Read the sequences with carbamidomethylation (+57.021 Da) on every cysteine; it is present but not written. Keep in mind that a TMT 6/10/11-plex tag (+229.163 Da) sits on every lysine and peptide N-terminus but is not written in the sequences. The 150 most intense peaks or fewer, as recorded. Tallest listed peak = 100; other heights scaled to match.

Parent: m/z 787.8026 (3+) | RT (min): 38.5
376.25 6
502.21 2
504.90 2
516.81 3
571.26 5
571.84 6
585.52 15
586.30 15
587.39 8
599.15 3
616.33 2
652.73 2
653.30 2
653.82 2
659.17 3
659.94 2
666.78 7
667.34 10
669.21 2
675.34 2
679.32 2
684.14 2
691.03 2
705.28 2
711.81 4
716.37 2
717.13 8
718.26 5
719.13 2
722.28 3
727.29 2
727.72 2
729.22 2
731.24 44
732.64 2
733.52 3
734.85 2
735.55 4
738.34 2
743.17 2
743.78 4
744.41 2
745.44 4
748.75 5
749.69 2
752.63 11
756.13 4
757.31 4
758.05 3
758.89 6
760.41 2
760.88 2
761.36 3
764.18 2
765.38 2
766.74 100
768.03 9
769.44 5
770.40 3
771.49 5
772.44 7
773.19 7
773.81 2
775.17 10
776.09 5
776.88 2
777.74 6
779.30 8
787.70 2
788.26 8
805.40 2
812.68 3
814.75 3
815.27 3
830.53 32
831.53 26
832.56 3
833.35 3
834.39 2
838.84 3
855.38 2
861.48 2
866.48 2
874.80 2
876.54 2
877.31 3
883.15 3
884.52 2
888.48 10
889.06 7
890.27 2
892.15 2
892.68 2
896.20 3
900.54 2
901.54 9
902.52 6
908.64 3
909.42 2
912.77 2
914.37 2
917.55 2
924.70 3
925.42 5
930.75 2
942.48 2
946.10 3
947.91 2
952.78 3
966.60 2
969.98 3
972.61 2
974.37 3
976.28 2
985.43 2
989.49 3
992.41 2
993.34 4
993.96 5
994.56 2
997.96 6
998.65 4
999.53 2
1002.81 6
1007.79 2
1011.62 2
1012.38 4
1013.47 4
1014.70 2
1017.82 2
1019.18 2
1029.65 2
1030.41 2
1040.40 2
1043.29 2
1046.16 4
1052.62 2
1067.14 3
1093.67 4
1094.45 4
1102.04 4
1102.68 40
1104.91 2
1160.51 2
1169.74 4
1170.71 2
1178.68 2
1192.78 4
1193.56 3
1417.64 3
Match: SNKPFHYQAPFPLK 99%
PTMs: only the fixed ones; Theoretical neutral mass: 2360.3614 Da; Precursor mass error: +10.4 ppm; Intensity explained: 33%; Bond coverage: 7 of 13; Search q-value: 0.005; Source protein: Fumarate hydratase class I, aerobic (fumA, Q8X4P8); Residues: 2-15; Taxon: Escherichia coli; Order taken from the database: S1-H6, P12-L13
Peak assignments: 376.25 -> y1, 585.52 -> b6^2, 667.34 -> b7^2, 731.24 -> b8^2, 733.52 -> y4, 766.74 -> b9^2, 830.53 -> y5, 888.48 -> b11^2, 901.54 -> y6, 902.52 -> y6 iso1, 1029.65 -> y7, 1169.74 -> b6, 1170.71 -> b6 iso1, 1192.78 -> y8

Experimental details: The biological material was derived from Escherichia coli. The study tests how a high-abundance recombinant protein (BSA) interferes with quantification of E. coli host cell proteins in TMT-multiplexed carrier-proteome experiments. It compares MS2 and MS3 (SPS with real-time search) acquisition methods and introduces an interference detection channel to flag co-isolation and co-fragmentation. Recorded for this sample: strain: DH5-alpha; material: cell lysate digest; medium: LB broth. The peptides come from proteins digested with trypsin. Mass spectrometer: Orbitrap Fusion. Fragmentation method: CID. The fragment scans are low resolution (about ±0.5 m/z).